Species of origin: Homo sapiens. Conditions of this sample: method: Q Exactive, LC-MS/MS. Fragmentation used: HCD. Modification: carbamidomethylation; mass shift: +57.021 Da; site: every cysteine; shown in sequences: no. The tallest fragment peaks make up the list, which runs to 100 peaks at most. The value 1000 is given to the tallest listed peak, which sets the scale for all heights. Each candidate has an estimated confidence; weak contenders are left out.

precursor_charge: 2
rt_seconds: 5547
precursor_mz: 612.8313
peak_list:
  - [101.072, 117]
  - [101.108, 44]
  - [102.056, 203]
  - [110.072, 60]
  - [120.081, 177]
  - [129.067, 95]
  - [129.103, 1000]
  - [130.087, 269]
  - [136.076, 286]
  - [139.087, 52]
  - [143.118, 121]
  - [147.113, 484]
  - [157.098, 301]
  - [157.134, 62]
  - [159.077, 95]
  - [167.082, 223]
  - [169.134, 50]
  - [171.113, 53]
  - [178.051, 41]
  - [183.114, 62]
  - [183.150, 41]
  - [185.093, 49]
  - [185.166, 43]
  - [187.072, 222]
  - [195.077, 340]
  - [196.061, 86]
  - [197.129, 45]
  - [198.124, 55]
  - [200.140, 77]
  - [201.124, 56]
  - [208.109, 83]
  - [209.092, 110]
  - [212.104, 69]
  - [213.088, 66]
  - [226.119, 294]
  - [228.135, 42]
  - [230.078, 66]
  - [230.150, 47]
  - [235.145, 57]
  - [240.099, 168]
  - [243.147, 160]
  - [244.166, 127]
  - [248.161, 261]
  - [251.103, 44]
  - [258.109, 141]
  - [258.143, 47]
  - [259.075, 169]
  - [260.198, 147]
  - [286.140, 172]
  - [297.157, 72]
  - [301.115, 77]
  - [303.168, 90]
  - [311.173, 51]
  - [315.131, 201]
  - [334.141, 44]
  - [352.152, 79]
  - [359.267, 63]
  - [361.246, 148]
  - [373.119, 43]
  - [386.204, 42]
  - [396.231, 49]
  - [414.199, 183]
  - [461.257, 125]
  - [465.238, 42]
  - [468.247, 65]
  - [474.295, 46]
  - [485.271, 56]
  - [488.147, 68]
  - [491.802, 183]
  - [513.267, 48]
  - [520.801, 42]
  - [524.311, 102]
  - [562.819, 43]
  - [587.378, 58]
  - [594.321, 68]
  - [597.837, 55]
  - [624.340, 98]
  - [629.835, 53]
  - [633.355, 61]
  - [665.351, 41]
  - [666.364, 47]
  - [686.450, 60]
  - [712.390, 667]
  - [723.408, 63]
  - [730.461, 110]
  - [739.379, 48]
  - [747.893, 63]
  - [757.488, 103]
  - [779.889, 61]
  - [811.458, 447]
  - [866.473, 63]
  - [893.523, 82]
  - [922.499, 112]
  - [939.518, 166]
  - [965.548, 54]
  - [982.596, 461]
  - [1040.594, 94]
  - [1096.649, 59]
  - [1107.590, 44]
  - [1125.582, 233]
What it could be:
#1 VGEQVTSYLTK (confidence 99%)
Modified residues: none
Elemental formula: C54H89N13O19
Precursor mass error: +6.8 ppm
Source protein: Cytosolic non-specific dipeptidase (CNDP2, Q96KP4)
Protein positions: 353-363
Stretches of unproven order: T6-S7
Annotated peaks:
101.072,Imm-Q
101.108,Imm-K
102.056,Imm-E
129.103,a2
130.087,y1-NH3
136.076,Imm-Y
139.087,b2-H2O
147.113,y1
157.098,b2
159.077,internal GE-CO
183.114,internal VT-H2O
187.072,internal GE
200.140,internal QV-CO
201.124,internal VT
228.135,internal QV
230.150,y2-H2O
240.099,internal EQ-H2O
248.161,y2
251.103,internal SY
258.109,internal EQ
258.143,a3
286.140,b3
315.131,internal GEQ
334.141,internal TSY-H2O
352.152,internal TSY
361.246,y3
386.204,a4
414.199,b4
461.257,y8-H2O++
465.238,internal TSYL
485.271,a5
513.267,b5
524.311,y4
594.321,y5-NH3
712.390,y6
811.458,y7
922.499,y8-NH3
939.518,y8
1125.582,y10